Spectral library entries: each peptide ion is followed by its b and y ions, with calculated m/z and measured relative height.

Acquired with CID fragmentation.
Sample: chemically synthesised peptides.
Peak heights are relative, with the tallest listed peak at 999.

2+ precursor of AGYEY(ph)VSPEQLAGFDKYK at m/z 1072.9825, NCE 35
310.18 20 y2
421.17 40 b4
438.27 100 y3
535.29 30 y9++
553.30 100 y4
599.81 30 y10++
648.34 20 y11++
664.20 220 b5
691.85 50 y12++
700.37 70 y5
741.39 20 y13++
757.39 340 y6
763.27 160 b6
828.43 320 y7
850.30 180 b7
862.90 140 y14++
918.40 140 b16++
927.42 40 y15++
941.51 240 y8
947.35 30 b8
999.93 130 b17++
1008.95 290 y16++
1037.46 80 y17++
1076.40 20 b9
1198.61 30 y10
1204.46 80 b10
1295.66 999 y11
1317.54 170 b11
1382.70 929 y12
1388.58 120 b12
1445.60 40 b13
1481.76 280 y13
1592.67 60 b14
1707.69 150 b15
1724.79 10 y14
1835.79 30 b16
1998.85 10 b17

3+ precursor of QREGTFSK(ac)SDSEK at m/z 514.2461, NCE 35
147.11 10 y1
276.16 30 y2
283.13 30 y5++
285.17 50 b2
286.64 30 b5++
360.18 180 b6++
363.19 140 y3
368.18 160 y6++
403.69 140 b7++
411.70 559 y7++
414.21 30 b3
471.23 230 b4
478.21 250 y4
485.23 380 y8++
488.75 280 b8++
532.26 60 b9++
535.75 10 y9++
564.26 20 y10++
565.25 999 y5
572.28 220 b5
589.78 130 b10++
628.79 70 y11++
633.29 30 b11++
697.81 190 b12++
706.84 90 y12++
719.35 230 b6
735.35 350 y6
806.38 60 b7
822.38 460 y7
969.45 40 y8

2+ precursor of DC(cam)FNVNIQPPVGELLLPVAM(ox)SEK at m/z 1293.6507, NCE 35
510.22 10 y4
537.18 20 b4
581.26 30 y5
636.24 100 b5
750.29 20 b6
777.38 549 y7
798.44 20 y15++
863.37 170 b7
890.47 150 y8
976.03 40 y18++
991.43 200 b8
1003.55 50 y9
1025.57 10 y19++
1116.63 40 y10
1245.68 20 y11
1302.70 40 y12
1470.67 10 b13
1498.82 40 y14
1583.75 20 b14
1595.87 999 y15
1696.84 60 b15
1723.93 100 y16
1809.92 240 b16
1837.01 20 y17
1951.06 60 y18

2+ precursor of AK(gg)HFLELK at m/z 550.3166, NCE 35
260.20 420 y2
314.18 220 b2
356.20 20 b5++
389.24 110 y3
393.73 50 y6++
420.72 20 b6++
451.24 110 b3
477.26 70 b7++
502.32 170 y4
514.80 140 y7++
598.31 100 b4
649.39 290 y5
711.39 180 b5
786.45 999 y6
840.44 639 b6
953.52 300 b7